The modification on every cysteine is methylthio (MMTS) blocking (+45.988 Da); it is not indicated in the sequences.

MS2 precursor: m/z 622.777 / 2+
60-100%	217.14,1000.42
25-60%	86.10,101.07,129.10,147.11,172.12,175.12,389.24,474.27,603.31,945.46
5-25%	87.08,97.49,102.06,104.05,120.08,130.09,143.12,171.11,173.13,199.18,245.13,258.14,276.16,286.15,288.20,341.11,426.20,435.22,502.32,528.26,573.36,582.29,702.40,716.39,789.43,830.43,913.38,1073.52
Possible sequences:
- MLSSEDFGSSGK (probable, 90%)
Share of listed intensity explained: 45%
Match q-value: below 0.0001
Source protein: Leu/Val/Ile amino-acid permease (BAP2, P38084)
Precursor neutral mass: 1243.539 Da
Residues whose order the peaks leave open: M1-L2, S4-D6, G8-G11
Ions assigned:
mz,ion
147.11,y1
435.22,y5
582.29,y6
913.38,y9
1000.42,y10
245.13,b2
129.10,y1-H2O
130.09,y1-NH3
217.14,a2
86.10,imm. L/I
102.06,imm. E
104.05,imm. M
120.08,imm. F

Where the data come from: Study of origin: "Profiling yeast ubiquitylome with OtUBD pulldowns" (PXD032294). Organism(s): Saccharomyces cerevisiae. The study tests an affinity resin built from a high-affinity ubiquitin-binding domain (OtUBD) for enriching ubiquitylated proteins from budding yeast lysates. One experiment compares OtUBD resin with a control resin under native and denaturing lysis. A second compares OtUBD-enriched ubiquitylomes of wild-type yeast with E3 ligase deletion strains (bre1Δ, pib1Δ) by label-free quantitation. The peptides come from proteins digested with trypsin. Tandem mass spectra were obtained on Q Exactive.